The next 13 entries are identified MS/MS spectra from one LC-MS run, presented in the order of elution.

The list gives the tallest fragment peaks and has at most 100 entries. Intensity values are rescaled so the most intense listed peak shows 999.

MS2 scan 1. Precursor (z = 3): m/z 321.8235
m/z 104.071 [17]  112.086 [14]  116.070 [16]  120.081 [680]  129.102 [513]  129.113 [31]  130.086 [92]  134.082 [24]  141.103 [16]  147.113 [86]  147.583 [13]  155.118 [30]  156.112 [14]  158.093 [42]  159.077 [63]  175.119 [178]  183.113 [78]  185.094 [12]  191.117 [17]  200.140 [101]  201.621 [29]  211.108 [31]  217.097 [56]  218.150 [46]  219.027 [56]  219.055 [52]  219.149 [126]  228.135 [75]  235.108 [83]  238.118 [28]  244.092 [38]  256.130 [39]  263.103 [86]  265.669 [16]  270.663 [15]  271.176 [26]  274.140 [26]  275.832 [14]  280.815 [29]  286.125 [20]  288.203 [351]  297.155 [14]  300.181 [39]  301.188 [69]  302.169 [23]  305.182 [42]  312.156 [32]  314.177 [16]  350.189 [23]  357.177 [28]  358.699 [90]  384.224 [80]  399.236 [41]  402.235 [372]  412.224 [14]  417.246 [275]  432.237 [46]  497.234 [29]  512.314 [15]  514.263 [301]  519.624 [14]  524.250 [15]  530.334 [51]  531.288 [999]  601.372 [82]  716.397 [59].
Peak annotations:
129.10 y1-H2O
130.09 y1-NH3
147.11 y1
200.14 y2-H2O
218.15 y2
265.67 y6²⁺
301.19 y7²⁺
350.19 y8-NH3²⁺
358.70 y8²⁺
530.33 y6
601.37 y7
716.40 y8
ID: SC(cam)DAAAAVAK (0.90)
Precursor error: -0.5 ppm | Matched intensity: 20% | Protein match: CDK2-associated and cullin domain-containing protein 1 (CACUL1, Q86Y37) | Protein positions: 93-102 | Order not fixed by the main ion series: S1-C2, A5-V8

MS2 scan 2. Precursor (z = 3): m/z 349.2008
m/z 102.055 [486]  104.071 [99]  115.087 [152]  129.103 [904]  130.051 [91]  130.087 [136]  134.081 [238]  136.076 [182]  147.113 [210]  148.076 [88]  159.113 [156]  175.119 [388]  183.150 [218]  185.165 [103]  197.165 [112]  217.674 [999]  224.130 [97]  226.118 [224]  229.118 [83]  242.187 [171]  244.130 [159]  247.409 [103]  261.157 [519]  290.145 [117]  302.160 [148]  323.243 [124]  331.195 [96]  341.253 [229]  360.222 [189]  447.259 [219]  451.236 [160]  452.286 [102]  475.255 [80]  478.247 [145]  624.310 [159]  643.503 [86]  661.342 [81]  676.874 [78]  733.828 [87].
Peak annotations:
102.06 immonium E
129.10 y1-H2O
130.09 y1-NH3
147.11 y1
224.13 y4²⁺
242.19 b2
244.13 y2-NH3
261.16 y2
323.24 b3-H2O
341.25 b3
360.22 y3
447.26 y4
452.29 b4-H2O
ID: KLVEESVNK (0.99)
Precursor error: -0.9 ppm | Matched intensity: 44% | Protein match: R3H domain-containing protein 2 (R3HDM2, Q9Y2K5) | Protein positions: 20-28 | Order not fixed by the main ion series: K1-L2

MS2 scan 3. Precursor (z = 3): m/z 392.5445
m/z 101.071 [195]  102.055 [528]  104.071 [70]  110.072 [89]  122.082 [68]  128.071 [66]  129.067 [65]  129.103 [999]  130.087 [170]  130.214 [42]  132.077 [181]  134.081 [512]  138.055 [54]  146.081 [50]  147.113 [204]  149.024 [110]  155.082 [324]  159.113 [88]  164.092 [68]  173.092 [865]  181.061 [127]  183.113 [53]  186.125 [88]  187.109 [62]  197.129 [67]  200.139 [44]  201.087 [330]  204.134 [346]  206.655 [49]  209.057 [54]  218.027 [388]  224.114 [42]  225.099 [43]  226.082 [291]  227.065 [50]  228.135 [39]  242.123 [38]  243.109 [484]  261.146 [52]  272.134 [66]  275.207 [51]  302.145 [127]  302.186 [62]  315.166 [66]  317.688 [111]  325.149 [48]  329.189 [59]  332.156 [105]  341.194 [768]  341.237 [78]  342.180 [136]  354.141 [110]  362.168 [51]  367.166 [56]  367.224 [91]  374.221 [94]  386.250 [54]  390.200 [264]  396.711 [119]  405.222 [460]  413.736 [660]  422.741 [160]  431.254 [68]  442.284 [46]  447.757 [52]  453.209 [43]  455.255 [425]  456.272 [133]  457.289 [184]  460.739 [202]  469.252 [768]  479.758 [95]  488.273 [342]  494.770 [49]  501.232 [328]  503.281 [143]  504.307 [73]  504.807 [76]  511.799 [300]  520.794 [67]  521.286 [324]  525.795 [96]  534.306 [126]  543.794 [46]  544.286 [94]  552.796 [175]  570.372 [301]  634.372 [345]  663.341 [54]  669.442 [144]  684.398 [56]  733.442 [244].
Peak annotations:
101.07 immonium Q
102.06 immonium E
129.10 y1-H2O
130.09 y1-NH3
147.11 y1
173.09 a2
201.09 b2
261.15 y4²⁺
317.69 y5²⁺
342.18 internal NQV
367.22 y6²⁺
386.25 y3-CH4SO
422.74 y7-NH3²⁺
431.25 y7²⁺
456.27 y8-CH4SO²⁺
457.29 y4-CH4SO
479.76 y8-NH3²⁺
488.27 y8²⁺
520.79 y9-CH4SO²⁺
521.29 y4
543.79 y9-H2O²⁺
544.29 y9-NH3²⁺
552.80 y9²⁺
570.37 y5-CH4SO
634.37 y5
669.44 y6-CH4SO
733.44 y6
ID: AENQVLAM(ox)RK (0.99)
Precursor error: -1.0 ppm | Matched intensity: 39% | Protein match: B-cell receptor-associated protein 31 (BCAP31, P51572) | Protein positions: 205-214 | Order not fixed by the main ion series: A7-R9

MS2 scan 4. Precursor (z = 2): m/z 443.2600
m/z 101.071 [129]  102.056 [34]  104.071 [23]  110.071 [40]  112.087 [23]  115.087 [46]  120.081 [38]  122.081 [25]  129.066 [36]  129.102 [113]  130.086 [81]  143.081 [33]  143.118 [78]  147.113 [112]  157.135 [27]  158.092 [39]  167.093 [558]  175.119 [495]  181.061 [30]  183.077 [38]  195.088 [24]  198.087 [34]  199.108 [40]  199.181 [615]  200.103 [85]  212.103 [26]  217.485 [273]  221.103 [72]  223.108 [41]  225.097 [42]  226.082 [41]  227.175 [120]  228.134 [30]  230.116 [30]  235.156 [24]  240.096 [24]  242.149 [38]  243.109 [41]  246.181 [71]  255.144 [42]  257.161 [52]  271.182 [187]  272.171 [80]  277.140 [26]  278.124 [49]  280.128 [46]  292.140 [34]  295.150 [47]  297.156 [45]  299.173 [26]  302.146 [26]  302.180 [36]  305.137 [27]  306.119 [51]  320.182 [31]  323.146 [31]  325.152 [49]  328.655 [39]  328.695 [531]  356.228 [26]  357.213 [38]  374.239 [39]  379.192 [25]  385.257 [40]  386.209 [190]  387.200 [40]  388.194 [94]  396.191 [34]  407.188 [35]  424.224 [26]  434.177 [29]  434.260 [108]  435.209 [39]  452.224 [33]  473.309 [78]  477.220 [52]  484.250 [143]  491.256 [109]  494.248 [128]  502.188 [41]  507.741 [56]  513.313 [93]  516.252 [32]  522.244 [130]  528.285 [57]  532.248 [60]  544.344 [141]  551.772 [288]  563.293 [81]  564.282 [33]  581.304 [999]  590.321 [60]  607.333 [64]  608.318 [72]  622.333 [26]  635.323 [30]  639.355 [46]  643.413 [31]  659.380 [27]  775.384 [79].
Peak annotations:
101.07 a1
129.10 y1-H2O
130.09 y1-NH3
147.11 y1
225.10 b2-H2O
226.08 b2-NH3
243.11 b2
246.18 y2
325.15 b3-NH3
356.23 y3-H2O
357.21 y3-NH3
374.24 y3
396.19 b4-NH3
434.26 parent-H2O²⁺
473.31 y4
544.34 y5
622.33 b6-H2O
643.41 y6
ID: QNVAVQVK (0.90)
Precursor error: -2.8 ppm | Matched intensity: 14% | Protein match: Nonsense-mediated mRNA decay factor SMG7 (SMG7, Q92540) | Protein positions: 609-616 | Order not fixed by the main ion series: Q1-N2

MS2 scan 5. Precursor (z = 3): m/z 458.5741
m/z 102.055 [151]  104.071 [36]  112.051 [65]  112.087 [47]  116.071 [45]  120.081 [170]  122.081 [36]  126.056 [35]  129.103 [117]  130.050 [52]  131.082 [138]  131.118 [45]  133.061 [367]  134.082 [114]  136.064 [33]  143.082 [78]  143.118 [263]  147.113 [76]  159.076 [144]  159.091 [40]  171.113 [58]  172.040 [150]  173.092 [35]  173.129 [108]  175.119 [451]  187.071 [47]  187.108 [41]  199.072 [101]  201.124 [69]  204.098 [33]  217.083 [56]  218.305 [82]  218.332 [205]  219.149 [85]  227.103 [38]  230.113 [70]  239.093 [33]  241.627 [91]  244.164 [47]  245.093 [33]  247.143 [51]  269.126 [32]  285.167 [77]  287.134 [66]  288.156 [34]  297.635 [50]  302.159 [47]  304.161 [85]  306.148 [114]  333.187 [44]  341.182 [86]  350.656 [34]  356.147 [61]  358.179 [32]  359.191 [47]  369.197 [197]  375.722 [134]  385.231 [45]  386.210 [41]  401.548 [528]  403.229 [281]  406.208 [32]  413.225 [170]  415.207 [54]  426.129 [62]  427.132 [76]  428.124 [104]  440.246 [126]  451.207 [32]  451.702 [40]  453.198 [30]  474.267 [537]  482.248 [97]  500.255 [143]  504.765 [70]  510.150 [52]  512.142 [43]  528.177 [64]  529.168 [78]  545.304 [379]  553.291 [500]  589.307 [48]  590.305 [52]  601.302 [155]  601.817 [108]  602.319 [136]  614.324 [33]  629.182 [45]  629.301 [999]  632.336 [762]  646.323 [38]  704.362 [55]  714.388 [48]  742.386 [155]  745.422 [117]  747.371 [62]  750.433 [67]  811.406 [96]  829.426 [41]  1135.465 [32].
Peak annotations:
102.06 immonium E
112.09 immonium R-NH3
131.08 internal SA-CO
134.08 b2-H2O²⁺
143.08 internal AA
143.12 internal AV-CO
159.08 internal SA
171.11 internal AV
173.13 internal IS-CO
175.12 y1
199.07 internal SE-H2O
201.12 internal IS
217.08 internal SE
230.11 internal SAA
241.63 b4-H2O²⁺
285.17 b2
287.13 y2-NH3
304.16 y2
306.15 b5-H2O²⁺
385.23 a3
403.23 y3
406.21 b7-H2O²⁺
413.23 b3
415.21 b7²⁺
474.27 y4
482.25 b4-H2O
500.26 b4
545.30 y5
601.30 a5
614.32 y6-H2O
629.30 b5
632.34 y6
714.39 a6
742.39 b6
745.42 y7
811.41 b7-H2O
ID: RQQSEISAAVER (0.99)
Precursor error: -3.9 ppm | Matched intensity: 55% | Protein match: Protein PRRC2C (PRRC2C, Q9Y520) | Protein positions: 450-461 | Order not fixed by the main ion series: R1-Q2

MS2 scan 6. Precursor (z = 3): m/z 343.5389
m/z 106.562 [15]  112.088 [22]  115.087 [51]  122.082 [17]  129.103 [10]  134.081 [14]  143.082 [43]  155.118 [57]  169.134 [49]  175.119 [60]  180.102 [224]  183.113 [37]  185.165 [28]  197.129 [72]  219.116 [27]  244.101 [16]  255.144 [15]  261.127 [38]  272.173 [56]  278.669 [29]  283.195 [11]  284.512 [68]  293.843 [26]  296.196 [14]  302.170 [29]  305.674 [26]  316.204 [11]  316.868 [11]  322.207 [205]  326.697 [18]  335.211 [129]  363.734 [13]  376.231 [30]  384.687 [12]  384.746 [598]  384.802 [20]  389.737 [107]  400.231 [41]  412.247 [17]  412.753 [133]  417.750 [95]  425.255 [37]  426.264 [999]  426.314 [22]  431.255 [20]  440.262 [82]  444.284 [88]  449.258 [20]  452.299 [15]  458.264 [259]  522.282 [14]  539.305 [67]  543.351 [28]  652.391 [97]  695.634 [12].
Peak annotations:
112.09 immonium R-NH3
175.12 y1
197.13 b2-CH4SO
255.14 y2-NH3
261.13 b2
272.17 y2
278.67 y4²⁺
296.20 b3-CH4SO
322.21 parent-CH4SO³⁺
326.70 y5-NH3²⁺
335.21 y5²⁺
376.23 y6-NH3²⁺
384.75 y6²⁺
400.23 y3
426.26 y7-CH4SO²⁺
458.26 y7²⁺
539.31 y4-NH3
652.39 y5-NH3
ID: LM(ox)VLRQPR (0.99)
Precursor error: -1.2 ppm | Matched intensity: 65% | Protein match: Cold shock domain-containing protein E1 (CSDE1, O75534) | Protein positions: 770-777 | Order not fixed by the main ion series: none

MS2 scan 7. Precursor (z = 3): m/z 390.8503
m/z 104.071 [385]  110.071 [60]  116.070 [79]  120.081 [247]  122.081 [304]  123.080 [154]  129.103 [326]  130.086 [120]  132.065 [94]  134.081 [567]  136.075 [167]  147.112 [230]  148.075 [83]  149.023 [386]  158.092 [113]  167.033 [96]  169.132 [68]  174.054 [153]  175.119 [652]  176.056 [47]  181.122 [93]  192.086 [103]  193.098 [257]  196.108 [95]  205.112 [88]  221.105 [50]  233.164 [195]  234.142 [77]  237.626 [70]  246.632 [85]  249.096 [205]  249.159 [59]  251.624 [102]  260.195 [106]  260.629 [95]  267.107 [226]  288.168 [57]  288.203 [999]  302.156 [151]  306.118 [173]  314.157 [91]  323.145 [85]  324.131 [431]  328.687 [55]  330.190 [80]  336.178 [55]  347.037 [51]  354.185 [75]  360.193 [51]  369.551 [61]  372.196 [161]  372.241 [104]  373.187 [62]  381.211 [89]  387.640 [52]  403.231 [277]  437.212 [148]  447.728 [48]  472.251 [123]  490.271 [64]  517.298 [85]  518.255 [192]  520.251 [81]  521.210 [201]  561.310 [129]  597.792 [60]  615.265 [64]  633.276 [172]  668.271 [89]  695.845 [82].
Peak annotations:
110.07 immonium H
158.09 y1-NH3
175.12 y1
249.10 b2-H2O
260.63 b5-H2O²⁺
267.11 b2
288.20 y2
306.12 b3-H2O
324.13 b3
403.23 y3
437.21 b4
518.26 y4
520.25 b5-H2O
615.27 y5-H2O
633.28 y5
ID: EHGITDDDLR (0.99)
Precursor error: -1.9 ppm | Matched intensity: 36% | Protein match: Terminal uridylyltransferase 4 (TUT4, Q5TAX3) | Protein positions: 365-374 | Order not fixed by the main ion series: E1-H2

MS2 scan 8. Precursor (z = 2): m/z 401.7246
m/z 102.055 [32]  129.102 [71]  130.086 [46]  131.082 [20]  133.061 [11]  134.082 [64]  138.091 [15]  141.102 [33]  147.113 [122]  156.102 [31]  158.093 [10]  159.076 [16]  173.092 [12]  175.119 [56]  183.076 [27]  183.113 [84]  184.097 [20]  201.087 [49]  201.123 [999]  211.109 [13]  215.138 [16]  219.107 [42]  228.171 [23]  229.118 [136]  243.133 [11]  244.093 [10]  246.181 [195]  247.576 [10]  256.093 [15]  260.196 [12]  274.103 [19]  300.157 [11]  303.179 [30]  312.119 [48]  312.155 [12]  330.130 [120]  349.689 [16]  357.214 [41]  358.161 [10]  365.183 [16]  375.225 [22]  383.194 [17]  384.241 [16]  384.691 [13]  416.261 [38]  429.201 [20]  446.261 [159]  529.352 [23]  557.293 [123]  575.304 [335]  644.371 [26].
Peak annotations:
131.08 a2
158.09 y1-NH3
159.08 b2
175.12 y1
256.09 b3-H2O
274.10 b3
303.18 y3
416.26 y4
557.29 b6
644.37 y6
ID: ASDLLGAR (0.90)
Precursor error: +0.2 ppm | Matched intensity: 11% | Protein match: Forkhead box protein P3 (FOXP3, Q9BZS1) | Protein positions: 32-39 | Order not fixed by the main ion series: A1-S2

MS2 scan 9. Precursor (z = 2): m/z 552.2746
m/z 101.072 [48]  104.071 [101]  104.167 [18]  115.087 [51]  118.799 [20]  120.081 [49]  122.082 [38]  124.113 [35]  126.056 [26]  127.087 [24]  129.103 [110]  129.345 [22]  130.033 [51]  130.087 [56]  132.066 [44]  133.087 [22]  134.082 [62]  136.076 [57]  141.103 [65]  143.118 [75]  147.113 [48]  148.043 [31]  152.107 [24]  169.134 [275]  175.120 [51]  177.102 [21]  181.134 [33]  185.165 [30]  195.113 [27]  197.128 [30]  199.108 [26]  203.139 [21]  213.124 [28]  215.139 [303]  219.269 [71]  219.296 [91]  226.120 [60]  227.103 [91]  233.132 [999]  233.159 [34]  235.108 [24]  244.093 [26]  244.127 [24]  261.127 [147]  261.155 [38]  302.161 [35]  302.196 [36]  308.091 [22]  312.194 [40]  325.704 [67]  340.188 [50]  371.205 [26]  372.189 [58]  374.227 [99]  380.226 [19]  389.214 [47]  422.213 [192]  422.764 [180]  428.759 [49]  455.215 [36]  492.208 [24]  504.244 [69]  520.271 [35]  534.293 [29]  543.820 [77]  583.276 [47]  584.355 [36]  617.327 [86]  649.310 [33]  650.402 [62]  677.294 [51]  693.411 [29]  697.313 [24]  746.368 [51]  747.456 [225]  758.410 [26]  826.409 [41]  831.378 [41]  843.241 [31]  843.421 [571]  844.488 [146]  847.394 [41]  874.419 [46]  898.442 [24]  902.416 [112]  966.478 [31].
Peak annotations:
101.07 immonium Q
129.10 y1-H2O
130.09 y1-NH3
147.11 y1
197.13 b2-CH4SO
233.13 a2
244.13 y2-NH3
261.13 b2
261.16 y2
340.19 internal LPE
371.21 y3-H2O
372.19 y3-NH3
389.21 y3
422.21 y7²⁺
455.22 internal PEID
504.24 y4
520.27 parent-CH4SO²⁺
583.28 internal PEIDQ
617.33 y5
697.31 b6-H2O
746.37 y6
843.42 y7
ID: M(ox)LPEIDQNK (0.99)
Precursor error: +1.6 ppm | Matched intensity: 43% | Protein match: Eukaryotic translation initiation factor 4 gamma 2 (EIF4G2, P78344) | Protein positions: 704-712 | Order not fixed by the main ion series: M1-L2

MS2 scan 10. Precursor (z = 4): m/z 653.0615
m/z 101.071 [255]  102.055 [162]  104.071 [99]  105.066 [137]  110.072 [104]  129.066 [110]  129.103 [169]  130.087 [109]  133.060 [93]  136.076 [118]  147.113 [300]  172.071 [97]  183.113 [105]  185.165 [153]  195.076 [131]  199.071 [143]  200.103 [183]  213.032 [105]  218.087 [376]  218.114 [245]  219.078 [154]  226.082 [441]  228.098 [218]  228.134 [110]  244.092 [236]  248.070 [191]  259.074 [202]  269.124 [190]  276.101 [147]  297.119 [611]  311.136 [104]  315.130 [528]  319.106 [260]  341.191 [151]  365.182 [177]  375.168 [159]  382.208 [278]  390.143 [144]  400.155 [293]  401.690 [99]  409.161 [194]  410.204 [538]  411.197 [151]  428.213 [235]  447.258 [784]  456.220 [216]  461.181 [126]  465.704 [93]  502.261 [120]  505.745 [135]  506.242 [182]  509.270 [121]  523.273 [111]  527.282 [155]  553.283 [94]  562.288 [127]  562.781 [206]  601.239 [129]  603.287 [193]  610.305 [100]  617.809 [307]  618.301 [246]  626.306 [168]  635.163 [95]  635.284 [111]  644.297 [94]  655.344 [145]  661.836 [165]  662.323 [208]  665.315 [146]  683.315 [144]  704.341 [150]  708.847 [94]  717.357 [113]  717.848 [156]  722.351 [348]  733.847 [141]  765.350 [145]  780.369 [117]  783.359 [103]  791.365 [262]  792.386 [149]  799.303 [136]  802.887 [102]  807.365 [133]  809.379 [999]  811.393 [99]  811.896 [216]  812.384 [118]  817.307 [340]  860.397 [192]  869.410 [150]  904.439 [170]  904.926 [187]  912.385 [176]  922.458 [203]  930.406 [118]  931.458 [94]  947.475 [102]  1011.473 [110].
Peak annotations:
101.07 immonium Q
102.06 a1
110.07 immonium H
129.10 y1-H2O
130.09 y1-NH3
147.11 y1
226.08 b2-H2O
244.09 b2
297.12 b3-H2O
315.13 b3
341.19 y3
375.17 internal VQM(ox)
410.20 b4-H2O
428.21 b4
505.75 y9²⁺
509.27 b5-H2O
527.28 b5
553.28 y10-H2O²⁺
562.29 y10²⁺
603.29 y17³⁺
617.81 y11-NH3²⁺
655.34 b6
661.84 y12²⁺
717.36 y13-NH3²⁺
802.89 y15-NH3²⁺
811.39 y15²⁺
860.40 y16-NH3²⁺
904.44 y17²⁺
ID: ENALVQM(ox)ADGNQAQLAM(ox)SHLNGHK (0.99)
Precursor error: +1.8 ppm | Matched intensity: 32% | Protein match: Polypyrimidine tract-binding protein 1 (PTBP1, P26599) | Protein positions: 401-424 | Order not fixed by the main ion series: E1-N2, A8-D9, G10-Q12, A13-Q14, A16-N21, G22-H23

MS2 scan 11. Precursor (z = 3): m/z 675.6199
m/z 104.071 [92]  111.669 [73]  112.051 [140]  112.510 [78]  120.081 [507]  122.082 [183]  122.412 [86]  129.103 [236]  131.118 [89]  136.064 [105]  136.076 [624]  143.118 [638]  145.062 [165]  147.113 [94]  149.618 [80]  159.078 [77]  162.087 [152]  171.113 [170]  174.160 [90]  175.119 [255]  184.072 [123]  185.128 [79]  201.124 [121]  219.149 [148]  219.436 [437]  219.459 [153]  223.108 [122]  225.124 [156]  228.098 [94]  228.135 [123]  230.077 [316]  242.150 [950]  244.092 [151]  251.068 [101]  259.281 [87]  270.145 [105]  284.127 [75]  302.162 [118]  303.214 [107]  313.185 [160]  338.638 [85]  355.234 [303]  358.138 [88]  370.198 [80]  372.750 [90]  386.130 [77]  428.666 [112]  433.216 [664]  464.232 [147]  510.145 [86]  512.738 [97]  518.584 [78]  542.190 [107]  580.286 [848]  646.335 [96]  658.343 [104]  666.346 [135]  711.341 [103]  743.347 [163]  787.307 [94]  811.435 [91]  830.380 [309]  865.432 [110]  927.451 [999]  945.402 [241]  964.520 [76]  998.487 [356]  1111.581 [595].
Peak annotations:
120.08 immonium F
136.08 immonium Y
175.12 y1
230.08 b2
386.13 b4-H2O
433.22 y4
580.29 y5
743.35 y6
830.38 y7
945.40 y8
ID: NDSSSSLGSGSTDSYFGSNR (0.90)
Precursor error: +1.2 ppm | Matched intensity: 29% | Protein match: RNA-binding E3 ubiquitin-protein ligase MEX3C (MEX3C, Q5U5Q3) | Protein positions: 444-463 | Order not fixed by the main ion series: N1-D2, S3-T12, G17-N19

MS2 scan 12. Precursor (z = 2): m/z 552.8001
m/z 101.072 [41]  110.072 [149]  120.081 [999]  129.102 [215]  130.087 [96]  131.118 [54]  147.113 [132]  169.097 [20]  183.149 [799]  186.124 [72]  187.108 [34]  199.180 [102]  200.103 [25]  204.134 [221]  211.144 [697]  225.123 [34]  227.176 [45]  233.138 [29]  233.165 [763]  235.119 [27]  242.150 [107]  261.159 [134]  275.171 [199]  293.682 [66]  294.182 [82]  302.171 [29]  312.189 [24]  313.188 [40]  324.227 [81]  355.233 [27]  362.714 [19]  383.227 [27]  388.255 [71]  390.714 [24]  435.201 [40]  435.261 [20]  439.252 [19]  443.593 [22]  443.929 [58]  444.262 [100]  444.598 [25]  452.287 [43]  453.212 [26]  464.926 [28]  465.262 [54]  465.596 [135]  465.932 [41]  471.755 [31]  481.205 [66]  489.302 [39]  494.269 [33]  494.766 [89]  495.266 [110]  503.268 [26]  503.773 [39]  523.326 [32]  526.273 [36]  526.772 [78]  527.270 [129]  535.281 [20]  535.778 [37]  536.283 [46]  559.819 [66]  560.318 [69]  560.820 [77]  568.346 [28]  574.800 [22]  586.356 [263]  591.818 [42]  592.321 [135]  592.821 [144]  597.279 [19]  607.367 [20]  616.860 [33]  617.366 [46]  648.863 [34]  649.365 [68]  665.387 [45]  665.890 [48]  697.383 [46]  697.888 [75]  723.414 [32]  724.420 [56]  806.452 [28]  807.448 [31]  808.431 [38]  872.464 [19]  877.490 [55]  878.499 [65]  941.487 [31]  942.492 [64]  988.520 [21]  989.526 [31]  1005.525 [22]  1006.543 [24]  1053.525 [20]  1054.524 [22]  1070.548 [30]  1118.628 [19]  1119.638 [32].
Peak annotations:
101.07 immonium Q
129.10 y1-H2O
130.09 y1-NH3
147.11 y1
187.11 a2
275.17 y2
388.26 y3
503.27 y8²⁺
1005.53 y8
ID: VDILEM(ox)LQK (0.90)
Precursor error: -3.6 ppm | Matched intensity: 9% | Protein match: Eukaryotic translation initiation factor 4E transporter (EIF4ENIF1, Q9NRA8) | Protein positions: 396-404 | Order not fixed by the main ion series: D2-M6
Likely co-fragmented peptide: LFPLIQAM(ox)HPTLAGK, 3+, precursor 551.64. Ions: y2 204.13, b2 261.16, y5 489.30, y6 586.36, y7 723.41, y9 941.49

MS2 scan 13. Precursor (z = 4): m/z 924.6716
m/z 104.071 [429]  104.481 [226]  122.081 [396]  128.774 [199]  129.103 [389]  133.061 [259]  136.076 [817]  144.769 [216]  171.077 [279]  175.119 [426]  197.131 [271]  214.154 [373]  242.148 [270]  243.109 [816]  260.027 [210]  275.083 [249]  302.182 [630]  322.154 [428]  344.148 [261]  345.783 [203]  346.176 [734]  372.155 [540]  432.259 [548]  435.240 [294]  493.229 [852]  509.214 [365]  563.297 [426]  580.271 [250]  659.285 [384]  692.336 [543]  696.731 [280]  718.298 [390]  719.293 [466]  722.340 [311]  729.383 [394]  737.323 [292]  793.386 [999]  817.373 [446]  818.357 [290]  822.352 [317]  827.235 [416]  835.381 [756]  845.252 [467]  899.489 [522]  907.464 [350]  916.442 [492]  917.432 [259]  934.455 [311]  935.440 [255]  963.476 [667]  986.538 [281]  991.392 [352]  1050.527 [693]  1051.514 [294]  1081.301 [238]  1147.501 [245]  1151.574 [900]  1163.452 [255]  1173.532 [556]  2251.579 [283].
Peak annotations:
136.08 immonium Y
175.12 y1
214.15 a2
242.15 b2
243.11 internal NQ
275.08 internal NC(cam)
322.15 y2
344.15 internal DEV
435.24 y3
563.30 y4
659.29 internal PSNC(cam)TV
692.34 y5
718.30 b6-H2O
719.29 b6-NH3
793.39 y6
817.37 b7-H2O
818.36 b7-NH3
835.38 b7
899.49 y8-CH4SO
916.44 b8-H2O
917.43 b8-NH3
934.46 b8
935.44 y17-H2O²⁺
1050.53 y9
1151.57 y10
1173.53 y21²⁺
ID: QLSYDEVVNQSSPSNC(cam)TVYC(cam)GGVTSGLTEQLM(ox)R (0.90)
Precursor error: +0.6 ppm | Matched intensity: 50% | Protein match: Cytotoxic granule associated RNA binding protein TIA1 (TIA1, P31483) | Protein positions: 199-231 | Order not fixed by the main ion series: Q1-L2, S3-V7, N9-S12, P13-V23, S25-L27

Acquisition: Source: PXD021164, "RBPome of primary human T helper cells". The sample analysed here came from Homo sapiens. Protease used: trypsin. The instrument was Q Exactive HF, and the fragmentation method was HCD.